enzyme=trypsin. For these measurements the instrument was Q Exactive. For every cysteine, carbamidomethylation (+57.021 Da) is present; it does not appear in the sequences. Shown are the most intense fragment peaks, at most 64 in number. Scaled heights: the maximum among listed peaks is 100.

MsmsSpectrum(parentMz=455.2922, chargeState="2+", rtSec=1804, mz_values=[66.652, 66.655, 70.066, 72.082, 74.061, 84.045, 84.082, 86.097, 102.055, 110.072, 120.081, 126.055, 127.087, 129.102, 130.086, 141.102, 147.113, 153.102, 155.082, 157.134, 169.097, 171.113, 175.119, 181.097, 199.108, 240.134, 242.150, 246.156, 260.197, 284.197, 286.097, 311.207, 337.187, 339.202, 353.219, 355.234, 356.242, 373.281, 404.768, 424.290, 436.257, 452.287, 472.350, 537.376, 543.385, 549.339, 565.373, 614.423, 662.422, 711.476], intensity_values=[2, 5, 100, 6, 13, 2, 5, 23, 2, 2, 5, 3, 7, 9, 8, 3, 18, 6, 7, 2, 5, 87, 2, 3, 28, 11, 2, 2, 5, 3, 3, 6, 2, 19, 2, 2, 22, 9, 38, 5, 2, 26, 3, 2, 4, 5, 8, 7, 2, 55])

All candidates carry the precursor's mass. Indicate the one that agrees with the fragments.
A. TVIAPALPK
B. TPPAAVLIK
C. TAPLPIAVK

B.

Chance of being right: 0.99
Interpreted peaks:
- imm P, 70.066
- a2+, 171.113
- y7+, 711.476
- y8++, 404.768
- b2+, 199.108
- internal PAAVL, 452.287
- imm L/I, 86.097
- y7++, 356.242
- internal PAAV, 339.202
- y1+, 147.113
- a1+, 74.061
- internal PAA, 240.134
- y1-H2O+, 129.102
- y3+, 373.281
- internal PAAVLI, 565.373
- y1-NH3+, 130.086
- y6+, 614.423
- imm V, 72.082
- imm K-NH3, 84.082
- y2+, 260.197
- internal PA, 169.097
- internal PPAAVL, 549.339
- y5+, 543.385
- internal AVL, 284.197
- internal PA-CO, 141.102
- y4+, 472.350
- b2-H2O+, 181.097
- internal PPAAV, 436.257
- internal PPAA, 337.187
- internal AAV, 242.150
- internal AAVL, 355.234